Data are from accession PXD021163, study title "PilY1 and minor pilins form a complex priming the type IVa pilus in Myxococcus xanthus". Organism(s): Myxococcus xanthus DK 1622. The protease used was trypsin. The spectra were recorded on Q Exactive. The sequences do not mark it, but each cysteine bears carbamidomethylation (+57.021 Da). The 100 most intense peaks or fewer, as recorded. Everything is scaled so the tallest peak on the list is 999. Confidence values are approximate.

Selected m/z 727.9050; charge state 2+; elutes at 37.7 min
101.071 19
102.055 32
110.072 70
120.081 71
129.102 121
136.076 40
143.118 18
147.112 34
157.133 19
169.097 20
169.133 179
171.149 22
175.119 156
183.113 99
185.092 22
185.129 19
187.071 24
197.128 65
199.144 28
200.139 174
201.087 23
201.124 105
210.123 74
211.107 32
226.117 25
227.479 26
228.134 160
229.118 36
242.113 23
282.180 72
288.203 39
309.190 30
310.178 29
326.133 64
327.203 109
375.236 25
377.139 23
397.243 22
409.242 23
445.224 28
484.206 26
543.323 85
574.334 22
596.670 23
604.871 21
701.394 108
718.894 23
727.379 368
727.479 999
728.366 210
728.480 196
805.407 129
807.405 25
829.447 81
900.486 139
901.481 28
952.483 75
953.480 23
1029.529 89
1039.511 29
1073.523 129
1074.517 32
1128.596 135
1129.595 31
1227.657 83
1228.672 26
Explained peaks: 175.119 y1 +R; 288.203 y2 +I; 375.236 y3 +S; 543.323 y5 +PA; 701.394 y7 +GT; 829.447 y8 +Q; 900.486 y9 +A; 1029.529 y10 +E; 1128.596 y11 +V; 1227.657 y12 +V; 228.134 b2 +QV; 327.203 b3 +V; 210.123 b2-H2O; 211.107 b2-NH3; 309.190 b3-H2O; 310.178 b3-NH3; 409.242 b4-NH3; 101.071 a1; 200.139 a2; 718.894 parent-H2O^2; 169.097 internal PA; 171.149 internal VV-CO; 183.113 internal SI-H2O; 199.144 internal VV; 201.087 internal EA; 201.124 internal SI; 229.118 internal VE; 102.055 E immonium; 901.481 y9 isotope; 1129.595 y11 isotope
Matches:
- QVVVEAQGTPASIR - very strong
Molecular formula: C62H107N19O21 | Mass error: +4.5 ppm | Intensity explained: 38% | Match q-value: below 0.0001 | From protein: DUF2381 family protein (MXAN_1897, Q1DB31) | Taxon: Myxococcus xanthus | Measured neutral mass: 1453.795 Da